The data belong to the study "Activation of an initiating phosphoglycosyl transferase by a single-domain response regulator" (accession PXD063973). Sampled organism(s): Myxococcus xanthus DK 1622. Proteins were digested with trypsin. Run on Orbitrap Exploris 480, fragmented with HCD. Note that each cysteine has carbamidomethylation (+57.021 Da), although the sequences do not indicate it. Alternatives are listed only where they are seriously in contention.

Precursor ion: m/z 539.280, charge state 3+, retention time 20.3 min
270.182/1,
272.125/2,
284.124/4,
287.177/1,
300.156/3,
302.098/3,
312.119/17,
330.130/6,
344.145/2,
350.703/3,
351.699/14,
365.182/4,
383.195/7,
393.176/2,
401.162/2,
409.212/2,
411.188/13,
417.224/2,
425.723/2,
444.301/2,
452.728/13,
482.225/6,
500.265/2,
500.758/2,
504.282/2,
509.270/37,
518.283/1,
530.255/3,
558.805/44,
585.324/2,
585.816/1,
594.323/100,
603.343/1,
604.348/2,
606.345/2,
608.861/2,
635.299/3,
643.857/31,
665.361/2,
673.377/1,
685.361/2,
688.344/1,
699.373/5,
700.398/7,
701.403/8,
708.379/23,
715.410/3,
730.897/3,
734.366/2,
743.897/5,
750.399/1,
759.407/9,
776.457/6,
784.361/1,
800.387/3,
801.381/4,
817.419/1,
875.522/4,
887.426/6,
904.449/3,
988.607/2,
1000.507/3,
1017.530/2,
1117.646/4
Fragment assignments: 444.301 is y3 +LRR, 287.177 is y4^2 +E, 351.699 is y5^2 +E, 817.419 is y6 +D, 409.212 is y6^2, 904.449 is y7 +S, 452.728 is y7^2, 1017.530 is y8 +I, 509.270 is y8^2, 558.805 is y9^2 +V, 594.323 is y10^2 +A, 643.857 is y11^2 +V, 708.379 is y12^2 +E, 743.897 is y13^2 +A, 330.130 is b3 +EAE, 685.361 is y5-NH3, 800.387 is y6-NH3, 887.426 is y7-NH3, 1000.507 is y8-NH3, 500.265 is y8-H2O^2, 500.758 is y8-NH3^2, 585.816 is y10-NH3^2, 699.373 is y12-H2O^2, 312.119 is b3-H2O, 411.188 is b4-H2O, 482.225 is b5-H2O, 270.182 is int. VAV, 300.156 is int. AEV
Match: EAEVAVISDEELRR
Posterior probability: 0.99
Modified residues: none
Formula: C67H114N20O26
Theoretical neutral mass: 1614.8213 Da
From protein: Uncharacterized protein (MXAN_7390, Q1CVS6)
Organism: Myxococcus xanthus
Observed mass: 1614.818 Da
Residues the ladder does not order: L12-R14